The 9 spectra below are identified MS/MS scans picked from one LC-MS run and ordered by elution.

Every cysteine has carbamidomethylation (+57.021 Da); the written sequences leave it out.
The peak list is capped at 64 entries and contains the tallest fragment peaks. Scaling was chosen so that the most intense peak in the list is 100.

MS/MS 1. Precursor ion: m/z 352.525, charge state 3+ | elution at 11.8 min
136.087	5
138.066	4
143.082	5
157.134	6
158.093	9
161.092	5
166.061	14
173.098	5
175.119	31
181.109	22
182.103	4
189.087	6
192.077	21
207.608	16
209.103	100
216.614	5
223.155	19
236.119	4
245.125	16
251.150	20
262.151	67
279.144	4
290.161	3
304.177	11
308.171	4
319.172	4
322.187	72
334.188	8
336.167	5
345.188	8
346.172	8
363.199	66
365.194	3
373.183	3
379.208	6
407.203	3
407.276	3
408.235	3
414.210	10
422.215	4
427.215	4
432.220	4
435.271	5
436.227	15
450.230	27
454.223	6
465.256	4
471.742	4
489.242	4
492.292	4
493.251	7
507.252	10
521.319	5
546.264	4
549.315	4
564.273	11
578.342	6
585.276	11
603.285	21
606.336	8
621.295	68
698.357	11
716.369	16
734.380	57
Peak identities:
157.134: a2
158.093: y1-NH3
161.092: internal-ST-CO
173.098: y3-H2O++
175.119: y1
181.109: internal-AH-CO
182.103: y3++
189.087: internal-ST
209.103: internal-AH
216.614: y4-H2O++
223.155: internal-HL-CO
245.125: y2-NH3
251.150: internal-HL
262.151: y2
304.177: b3-H2O
308.171: internal-HLG
322.187: b3
345.188: y3-H2O
346.172: y3-NH3
363.199: y3
365.194: internal-HLGG
379.208: internal-AHLG
407.276: a4
427.215: y9-H2O++
432.220: y4-H2O
435.271: b4
436.227: y9++
450.230: y4
471.742: y10++
489.242: y5-H2O
492.292: b5
507.252: y5
521.319: a6
546.264: y6-H2O
549.315: b6
564.273: y6
578.342: a7
603.285: y7-H2O
606.336: b7
621.295: y7
716.369: y8-H2O
734.380: y8
Putative peptide: LAHLGGGSTSR (99%)

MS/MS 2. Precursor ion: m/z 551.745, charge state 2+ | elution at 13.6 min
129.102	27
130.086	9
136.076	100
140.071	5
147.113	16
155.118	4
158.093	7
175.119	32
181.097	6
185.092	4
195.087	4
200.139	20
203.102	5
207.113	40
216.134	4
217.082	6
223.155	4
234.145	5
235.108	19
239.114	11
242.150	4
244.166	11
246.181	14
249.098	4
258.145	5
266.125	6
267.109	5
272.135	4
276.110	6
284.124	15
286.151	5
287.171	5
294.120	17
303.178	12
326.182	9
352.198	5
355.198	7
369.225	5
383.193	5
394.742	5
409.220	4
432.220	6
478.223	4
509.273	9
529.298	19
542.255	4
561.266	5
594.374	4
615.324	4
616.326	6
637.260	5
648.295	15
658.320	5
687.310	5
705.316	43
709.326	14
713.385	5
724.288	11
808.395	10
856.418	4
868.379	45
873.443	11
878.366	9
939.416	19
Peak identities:
136.076: immonium Y
158.093: y1-NH3
175.119: y1
207.113: a2
217.082: internal-SE
235.108: b2
286.151: y2-NH3
303.178: y2
432.220: y3
561.266: y4
648.295: y5
687.310: y6-H2O
705.316: y6
868.379: y7
939.416: y8
Putative peptide: YAYGSEEQR (99%)

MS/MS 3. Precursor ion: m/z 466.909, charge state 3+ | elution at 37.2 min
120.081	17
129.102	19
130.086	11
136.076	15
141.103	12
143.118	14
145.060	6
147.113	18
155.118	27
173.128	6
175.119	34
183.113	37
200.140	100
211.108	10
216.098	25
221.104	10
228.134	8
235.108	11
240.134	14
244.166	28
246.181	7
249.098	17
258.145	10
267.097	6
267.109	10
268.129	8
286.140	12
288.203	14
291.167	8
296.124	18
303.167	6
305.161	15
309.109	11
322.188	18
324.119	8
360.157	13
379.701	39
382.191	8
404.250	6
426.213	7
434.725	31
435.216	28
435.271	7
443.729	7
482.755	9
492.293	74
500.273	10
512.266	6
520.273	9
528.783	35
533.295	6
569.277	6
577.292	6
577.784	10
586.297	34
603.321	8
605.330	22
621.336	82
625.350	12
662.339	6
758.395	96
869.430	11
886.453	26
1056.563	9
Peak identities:
120.081: immonium F
175.119: y1
200.140: a2
211.108: b2-NH3
228.134: b2
249.098: internal-HE-H2O
267.109: internal-HE
286.140: internal-LN(deam)G
305.161: y2-NH3
322.188: y2
379.701: y6++
434.725: y7-H2O++
435.216: y7-NH3++
435.271: y3
443.729: y7++
492.293: y4
500.273: y8++
520.273: y9-NH3++
528.783: y9++
577.292: y10-H2O++
577.784: y10-NH3++
586.297: y10++
603.321: y5-H2O
621.336: y5
758.395: y6
869.430: y7-NH3
886.453: y7
1056.563: y9
Putative peptide: NLN(deam)GLQHEGIFR (99%)

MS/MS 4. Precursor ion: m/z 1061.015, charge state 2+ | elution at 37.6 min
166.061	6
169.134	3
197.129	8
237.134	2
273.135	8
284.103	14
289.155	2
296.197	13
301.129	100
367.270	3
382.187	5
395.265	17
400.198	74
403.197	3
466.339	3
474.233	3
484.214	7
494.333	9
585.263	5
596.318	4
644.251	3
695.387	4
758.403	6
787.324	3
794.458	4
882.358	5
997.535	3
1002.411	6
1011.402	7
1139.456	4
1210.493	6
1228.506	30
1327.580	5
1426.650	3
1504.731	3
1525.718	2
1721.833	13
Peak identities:
169.134: internal-VP-CO
197.129: internal-VP
237.134: internal-HV
273.135: a2
296.197: internal-VPV
301.129: b2
382.187: b3-H2O
395.265: internal-VPVV
400.198: b3
484.214: y4
494.333: internal-PVVVV
585.263: y5
596.318: b5
695.387: b6
787.324: y7
794.458: b7
1002.411: y10
1210.493: y12-H2O
1228.506: y12
1327.580: y13
1426.650: y14
1525.718: y15
1721.833: y17
Putative peptide: YHVPVVVVPEGSASDTHEQA (99%)

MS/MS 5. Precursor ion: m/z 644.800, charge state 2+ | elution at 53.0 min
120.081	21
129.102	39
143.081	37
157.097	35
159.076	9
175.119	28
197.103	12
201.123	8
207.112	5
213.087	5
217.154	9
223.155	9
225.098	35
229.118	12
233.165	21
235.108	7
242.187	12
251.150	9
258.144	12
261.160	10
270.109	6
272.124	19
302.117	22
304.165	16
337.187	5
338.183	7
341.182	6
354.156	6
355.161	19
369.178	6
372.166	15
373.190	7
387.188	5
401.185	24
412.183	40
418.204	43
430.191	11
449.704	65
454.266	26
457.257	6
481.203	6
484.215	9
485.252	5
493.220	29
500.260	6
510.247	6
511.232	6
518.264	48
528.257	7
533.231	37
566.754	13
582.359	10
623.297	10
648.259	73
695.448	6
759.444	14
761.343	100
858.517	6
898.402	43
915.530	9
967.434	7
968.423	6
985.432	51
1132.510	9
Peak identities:
120.081: immonium F
129.102: a1
157.097: b1
175.119: y1
197.103: internal-SH-CO
201.123: internal-LD-CO
207.112: internal-FS-CO
223.155: internal-HL-CO
225.098: internal-SH
229.118: internal-LD
235.108: internal-FS
251.150: internal-HL
304.165: b2
338.183: internal-SHL
372.166: y6-H2O++
373.190: b3-H2O
418.204: y3
449.704: y7++
481.203: internal-HLDD
484.215: b8-H2O++
485.252: internal-FSHL
493.220: b8++
500.260: a4
510.247: b4-H2O
528.257: b4
533.231: y4
566.754: y9++
648.259: y5
761.343: y6
898.402: y7
967.434: b8-H2O
985.432: b8
1132.510: y9
Putative peptide: (carb)-LFSHLDDNER (99%)

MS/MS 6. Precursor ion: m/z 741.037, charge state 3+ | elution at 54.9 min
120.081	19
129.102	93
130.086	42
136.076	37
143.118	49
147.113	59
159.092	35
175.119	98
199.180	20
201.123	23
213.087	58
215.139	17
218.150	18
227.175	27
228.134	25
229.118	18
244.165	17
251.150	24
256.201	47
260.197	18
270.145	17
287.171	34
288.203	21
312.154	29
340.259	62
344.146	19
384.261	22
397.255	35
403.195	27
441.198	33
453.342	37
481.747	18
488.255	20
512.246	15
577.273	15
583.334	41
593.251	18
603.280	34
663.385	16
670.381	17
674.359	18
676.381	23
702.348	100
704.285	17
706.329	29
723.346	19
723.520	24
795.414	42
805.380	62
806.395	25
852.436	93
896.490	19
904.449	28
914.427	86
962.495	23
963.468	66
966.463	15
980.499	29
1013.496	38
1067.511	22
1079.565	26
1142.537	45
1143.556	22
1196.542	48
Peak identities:
129.102: y1-H2O
130.086: y1-NH3
147.113: y1
159.092: immonium W
260.197: y2
312.154: internal-DVP
344.146: internal-DID
397.255: y3
441.198: internal-PDVE
481.747: y8-H2O++
488.255: b4
583.334: y4
603.280: b5
702.348: b6
795.414: y6
852.436: y7
914.427: b8
963.468: y8-NH3
980.499: y8
1013.496: b9
1079.565: y9
1142.537: b10
Putative peptide: KMDIDVPDVEVQGPDWHLK (99%)

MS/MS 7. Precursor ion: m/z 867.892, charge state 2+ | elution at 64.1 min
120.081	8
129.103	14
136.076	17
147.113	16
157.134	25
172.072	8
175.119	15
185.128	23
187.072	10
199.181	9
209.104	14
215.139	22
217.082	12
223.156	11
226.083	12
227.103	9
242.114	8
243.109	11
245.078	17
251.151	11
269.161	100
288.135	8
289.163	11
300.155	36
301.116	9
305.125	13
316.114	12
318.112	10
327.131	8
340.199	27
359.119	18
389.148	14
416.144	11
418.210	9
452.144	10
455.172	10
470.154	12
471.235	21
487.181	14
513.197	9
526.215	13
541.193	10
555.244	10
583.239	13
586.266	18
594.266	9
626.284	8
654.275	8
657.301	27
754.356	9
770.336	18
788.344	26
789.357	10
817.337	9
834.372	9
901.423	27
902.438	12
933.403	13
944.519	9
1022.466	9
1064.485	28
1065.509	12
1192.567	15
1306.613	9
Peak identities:
136.076: immonium Y
157.134: a2
172.072: internal-NG
185.128: b2
187.072: internal-AD
209.104: internal-AH
217.082: internal-DE-CO
243.109: internal-NGA
245.078: internal-DE
251.151: y2-H2O
269.161: y2
300.155: b3
301.116: internal-ENG
316.114: internal-ADE
318.112: internal-MAD
340.199: y3
359.119: internal-DEN
389.148: internal-ADMA
416.144: internal-DENG
455.172: internal-DMAH
471.235: y4
526.215: b5-NH3
583.239: b6-NH3
586.266: y5
654.275: b7-NH3
657.301: y6
770.336: y7-H2O
788.344: y7
817.337: b8-NH3
834.372: b8
901.423: y8
1064.485: y9
1192.567: y11
1306.613: y12
Putative peptide: IADENGAYLMADMAHI (99%)

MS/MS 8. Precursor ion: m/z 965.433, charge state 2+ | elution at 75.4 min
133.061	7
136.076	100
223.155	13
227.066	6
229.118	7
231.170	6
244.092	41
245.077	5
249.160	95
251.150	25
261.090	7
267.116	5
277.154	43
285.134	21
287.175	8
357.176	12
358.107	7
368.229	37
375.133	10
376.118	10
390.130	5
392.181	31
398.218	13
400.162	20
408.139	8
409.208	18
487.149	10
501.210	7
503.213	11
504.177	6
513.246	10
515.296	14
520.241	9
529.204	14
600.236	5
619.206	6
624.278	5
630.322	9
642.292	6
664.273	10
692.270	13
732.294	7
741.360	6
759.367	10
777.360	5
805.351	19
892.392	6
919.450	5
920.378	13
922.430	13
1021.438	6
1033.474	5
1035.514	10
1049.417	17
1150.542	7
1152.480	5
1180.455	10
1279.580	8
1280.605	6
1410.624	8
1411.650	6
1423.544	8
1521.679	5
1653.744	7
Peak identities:
136.076: immonium Y
223.155: internal-HI-CO
227.066: internal-ED-H2O
229.118: internal-LD
231.170: y2
244.092: internal-DQ
245.077: internal-ED
249.160: a2
251.150: internal-HI
261.090: internal-ME
277.154: b2
285.134: internal-FH
357.176: internal-LDQ
358.107: internal-MED-H2O
368.229: y3
375.133: internal-DQM
376.118: internal-MED
390.130: internal-YED-H2O
392.181: b3
398.218: internal-FHI
400.162: internal-DFH
408.139: internal-YED
503.213: b4-NH3
504.177: internal-DQME
513.246: internal-DFHI
515.296: y4
520.241: b4
529.204: internal-EDFH
630.322: y5
741.360: y6-H2O
759.367: y6
922.430: y7
1035.514: y8
1150.542: y9
1279.580: y10
1410.624: y11
Putative peptide: YLDQMEDLYEDFHIV (99%)

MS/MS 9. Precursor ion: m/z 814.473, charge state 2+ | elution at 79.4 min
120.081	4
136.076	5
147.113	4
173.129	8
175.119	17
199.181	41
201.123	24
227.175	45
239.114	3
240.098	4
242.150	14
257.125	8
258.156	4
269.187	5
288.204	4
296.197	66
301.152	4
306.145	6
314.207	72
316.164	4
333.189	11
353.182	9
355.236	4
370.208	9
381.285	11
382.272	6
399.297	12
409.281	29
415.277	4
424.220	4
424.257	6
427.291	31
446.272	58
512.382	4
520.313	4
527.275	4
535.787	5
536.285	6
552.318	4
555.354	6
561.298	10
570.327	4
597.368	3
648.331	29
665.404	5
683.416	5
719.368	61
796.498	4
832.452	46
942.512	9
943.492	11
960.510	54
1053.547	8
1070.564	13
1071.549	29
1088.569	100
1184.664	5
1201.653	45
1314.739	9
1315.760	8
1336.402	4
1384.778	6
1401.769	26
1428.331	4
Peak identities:
173.129: internal-LS-CO
175.119: y1
199.181: a2
201.123: internal-LS
227.175: b2
242.150: internal-IQ
257.125: internal-QQ
258.156: y2-H2O
296.197: b3-H2O
314.207: b3
316.164: y3-NH3
333.189: y3
355.236: internal-LIQ
370.208: internal-IQQ
399.297: a4
409.281: b4-H2O
427.291: b4
446.272: y4
535.787: y10-H2O++
536.285: y10-H2O++ isotope
561.298: y5
648.331: y6
719.368: y7
796.498: b7
832.452: y8
943.492: y9-NH3
960.510: y9
1070.564: y10-H2O
1071.549: y10-NH3
1088.569: y10
1201.653: y11
1314.739: y12
1401.769: y13
Putative peptide: LLSLIQQLASDLGTR (99%)

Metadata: Sample: Homo sapiens. Sample conditions: clinical group: histologically normal; time: adult; material: monocytes; extract: basic reversed-phase peptide fractionation; method: basic reversed-phase fractionation, LTQ Orbitrap Elite; fraction: 08. Fragmentation by HCD.